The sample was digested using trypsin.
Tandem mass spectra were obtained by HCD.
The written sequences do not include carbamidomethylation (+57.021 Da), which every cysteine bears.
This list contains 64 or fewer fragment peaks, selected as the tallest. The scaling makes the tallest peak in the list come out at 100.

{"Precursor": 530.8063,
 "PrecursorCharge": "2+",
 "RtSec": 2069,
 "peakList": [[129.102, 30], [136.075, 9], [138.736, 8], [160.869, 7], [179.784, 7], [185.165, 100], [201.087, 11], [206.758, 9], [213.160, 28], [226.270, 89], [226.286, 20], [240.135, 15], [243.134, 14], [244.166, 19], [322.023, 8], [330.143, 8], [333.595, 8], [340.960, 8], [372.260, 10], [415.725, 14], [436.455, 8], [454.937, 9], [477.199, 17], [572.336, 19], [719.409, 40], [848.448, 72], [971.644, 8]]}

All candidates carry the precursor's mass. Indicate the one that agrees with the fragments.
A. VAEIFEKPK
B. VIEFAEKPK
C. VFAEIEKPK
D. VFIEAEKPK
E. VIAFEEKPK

Option: B; peptide: VIEFAEKPK. Per candidate, the matched b and y ions number 2 for A, 6 for B, 2 for C, 3 for D and 4 for E.

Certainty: high
Assigned peaks:
y(1)-H2O	129.102
a(2)	185.165
internal AE	201.087
b(2)	213.160
internal IE	243.134
y(2)	244.166
y(3)	372.260
y(7)-H2O++	415.725
internal EFAE	477.199
y(5)	572.336
y(6)	719.409
y(7)	848.448